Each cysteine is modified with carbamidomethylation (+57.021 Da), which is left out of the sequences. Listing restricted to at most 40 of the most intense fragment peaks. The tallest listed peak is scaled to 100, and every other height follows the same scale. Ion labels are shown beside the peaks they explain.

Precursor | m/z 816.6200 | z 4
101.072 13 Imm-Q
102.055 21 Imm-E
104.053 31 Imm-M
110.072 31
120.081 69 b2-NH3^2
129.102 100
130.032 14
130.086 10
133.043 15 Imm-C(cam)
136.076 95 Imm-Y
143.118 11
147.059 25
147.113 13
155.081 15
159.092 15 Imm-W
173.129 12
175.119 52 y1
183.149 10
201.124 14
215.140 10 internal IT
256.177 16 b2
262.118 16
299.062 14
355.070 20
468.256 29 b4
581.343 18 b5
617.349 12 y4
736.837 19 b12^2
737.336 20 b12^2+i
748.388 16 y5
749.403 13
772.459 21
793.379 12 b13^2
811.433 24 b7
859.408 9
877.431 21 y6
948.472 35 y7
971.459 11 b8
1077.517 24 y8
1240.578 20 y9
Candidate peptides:
  RVPDITECKEEDIM[Oxidation]CMYEAEMQWKR | 55%
  RVPDITECKEEDIMCM[Oxidation]YEAEMQWKR | 35%
These differ only in where the modification sits.
Taxon: Homo sapiens
Neutral mass: 3262.451 Da

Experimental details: Derived from Homo sapiens. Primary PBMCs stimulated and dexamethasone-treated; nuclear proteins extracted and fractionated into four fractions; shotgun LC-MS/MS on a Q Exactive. Proteolysis was carried out with trypsin. Fragmented by HCD.